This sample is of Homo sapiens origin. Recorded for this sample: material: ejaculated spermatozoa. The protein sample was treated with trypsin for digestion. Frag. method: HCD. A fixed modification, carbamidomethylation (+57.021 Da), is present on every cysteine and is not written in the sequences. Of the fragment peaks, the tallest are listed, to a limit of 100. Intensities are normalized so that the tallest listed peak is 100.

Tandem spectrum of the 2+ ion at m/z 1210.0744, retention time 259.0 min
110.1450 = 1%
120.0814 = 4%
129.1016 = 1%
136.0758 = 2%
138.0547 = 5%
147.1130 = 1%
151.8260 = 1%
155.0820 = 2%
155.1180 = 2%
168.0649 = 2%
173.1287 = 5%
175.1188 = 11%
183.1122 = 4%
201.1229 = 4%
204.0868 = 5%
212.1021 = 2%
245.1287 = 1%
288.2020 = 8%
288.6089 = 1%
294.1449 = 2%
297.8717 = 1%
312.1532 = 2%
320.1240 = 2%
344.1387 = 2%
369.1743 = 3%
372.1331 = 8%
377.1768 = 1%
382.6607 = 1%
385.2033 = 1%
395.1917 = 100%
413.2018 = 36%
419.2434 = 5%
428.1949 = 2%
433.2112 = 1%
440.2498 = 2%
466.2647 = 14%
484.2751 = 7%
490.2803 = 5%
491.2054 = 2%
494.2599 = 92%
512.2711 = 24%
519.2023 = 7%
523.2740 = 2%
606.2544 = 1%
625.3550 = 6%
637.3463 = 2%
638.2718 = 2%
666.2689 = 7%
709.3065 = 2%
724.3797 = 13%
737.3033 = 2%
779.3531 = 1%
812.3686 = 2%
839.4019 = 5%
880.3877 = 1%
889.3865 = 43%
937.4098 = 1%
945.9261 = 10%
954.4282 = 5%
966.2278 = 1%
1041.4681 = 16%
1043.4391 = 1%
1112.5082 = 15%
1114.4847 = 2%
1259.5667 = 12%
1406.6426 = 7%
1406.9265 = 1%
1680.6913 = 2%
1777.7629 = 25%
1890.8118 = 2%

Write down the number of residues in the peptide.
22 residues in total.

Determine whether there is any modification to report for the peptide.
None to report.

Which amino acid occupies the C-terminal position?
Arginine (R)

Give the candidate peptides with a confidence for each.
#1 QTVTVLPGGCFFASDDSFAMIR	99%

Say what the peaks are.
175.1188 -> y1+; 288.2020 -> y2+; 419.2434 -> y3+; 490.2803 -> y4+; 637.3463 -> y5+; 724.3797 -> y6+; 839.4019 -> y7+; 954.4282 -> y8+; 1041.4681 -> y9+; 1112.5082 -> y10+; 1259.5667 -> y11+; 1406.6426 -> y12+; 1680.6913 -> y15+; 1777.7629 -> y16+; 889.3865 -> y16++; 945.9261 -> y17++; 937.4098 -> y8-NH3+; 880.3877 -> y16-H2O++; 212.1021 -> b2-H2O+; 312.1532 -> b3-NH3+; 413.2018 -> b4-NH3+; 512.2711 -> b5-NH3+; 625.3550 -> b6-NH3+; 155.0820 -> internal-PG; 173.1287 -> internal-TV-CO; 183.1122 -> internal-TV-H2O; 201.1229 -> internal-TV; 372.1331 -> internal-PGGC; 519.2023 -> internal-PGGCF; 666.2689 -> internal-PGGCFF; 120.0814 -> immonium F